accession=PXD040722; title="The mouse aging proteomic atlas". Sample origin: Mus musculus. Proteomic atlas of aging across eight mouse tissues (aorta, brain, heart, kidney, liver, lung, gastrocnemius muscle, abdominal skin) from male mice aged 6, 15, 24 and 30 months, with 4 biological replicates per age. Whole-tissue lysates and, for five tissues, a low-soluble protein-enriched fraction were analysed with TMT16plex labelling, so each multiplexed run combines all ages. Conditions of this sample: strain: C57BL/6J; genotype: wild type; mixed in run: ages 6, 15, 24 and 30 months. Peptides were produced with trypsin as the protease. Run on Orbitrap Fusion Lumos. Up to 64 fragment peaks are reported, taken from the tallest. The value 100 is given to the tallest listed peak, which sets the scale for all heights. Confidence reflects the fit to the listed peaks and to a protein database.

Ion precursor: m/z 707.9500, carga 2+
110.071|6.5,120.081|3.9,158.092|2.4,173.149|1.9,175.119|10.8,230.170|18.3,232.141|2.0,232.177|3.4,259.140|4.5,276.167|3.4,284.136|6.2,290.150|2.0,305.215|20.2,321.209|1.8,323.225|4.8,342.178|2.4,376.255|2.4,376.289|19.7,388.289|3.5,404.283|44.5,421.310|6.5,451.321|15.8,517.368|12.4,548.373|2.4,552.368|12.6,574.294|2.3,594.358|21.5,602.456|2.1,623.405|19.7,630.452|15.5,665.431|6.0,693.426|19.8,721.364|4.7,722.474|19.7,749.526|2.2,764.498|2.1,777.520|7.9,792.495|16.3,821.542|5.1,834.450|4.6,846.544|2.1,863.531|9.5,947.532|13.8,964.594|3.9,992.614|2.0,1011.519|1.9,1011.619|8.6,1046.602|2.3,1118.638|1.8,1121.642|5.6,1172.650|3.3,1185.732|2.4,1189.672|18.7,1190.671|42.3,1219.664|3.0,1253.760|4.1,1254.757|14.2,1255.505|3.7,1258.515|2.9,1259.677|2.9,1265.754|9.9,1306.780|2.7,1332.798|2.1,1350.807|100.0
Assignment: (+304.21)-VW(+3.99)VVATK(+304.21)
How sure: fairly high
Modified residues: a TMTpro tag on the N-terminus, oxidation to kynurenine on W2 and a TMTpro tag on K7 | Formula: C54[13C]14H113N11[15N]4O16 | Calculated mass: 1413.8841 Da | Matched intensity: 38% | Bond coverage: 6 of 6 | Protein match: Platelet-activating factor acetylhydrolase IB subunit beta (Pafah1b1, P63005) | Position in protein: 260-266 | Precursor neutral mass: 1413.885 Da | Residues the ladder does not order: none
Peaks accounted for:
305.215: intact tag
376.289: a1
404.283: b1
451.321: y1
552.368: y2
594.358: b2
623.405: y3
665.431: a3
693.426: b3
722.474: y4
764.498: a4
792.495: b4
821.542: y5
863.531: b5
1011.619: y6